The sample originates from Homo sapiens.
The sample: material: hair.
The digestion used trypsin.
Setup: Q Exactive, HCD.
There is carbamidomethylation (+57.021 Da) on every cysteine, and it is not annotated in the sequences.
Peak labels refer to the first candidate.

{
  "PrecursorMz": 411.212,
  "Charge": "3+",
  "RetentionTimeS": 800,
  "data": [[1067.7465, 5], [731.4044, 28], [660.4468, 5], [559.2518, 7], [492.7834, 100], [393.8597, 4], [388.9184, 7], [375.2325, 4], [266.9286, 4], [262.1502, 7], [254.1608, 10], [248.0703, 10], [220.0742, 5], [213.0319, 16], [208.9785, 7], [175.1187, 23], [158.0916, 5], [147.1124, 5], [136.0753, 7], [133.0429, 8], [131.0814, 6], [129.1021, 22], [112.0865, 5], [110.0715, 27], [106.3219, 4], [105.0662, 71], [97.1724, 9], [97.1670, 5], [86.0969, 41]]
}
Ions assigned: y1 +R 175.1187 | y3 +SL 375.2325 | y7 731.4044 | y9++ +PR 492.7834 | b2 +SC 248.0703 | y1-NH3 158.0916 | a2 220.0742 | internal-PR 254.1608 | imm L/I 86.0969 | imm R-NH3 112.0865 | imm C(cam) 133.0429
Candidates:
  SCPRPTTGSLR 80%
Neutral mass: 1230.614 Da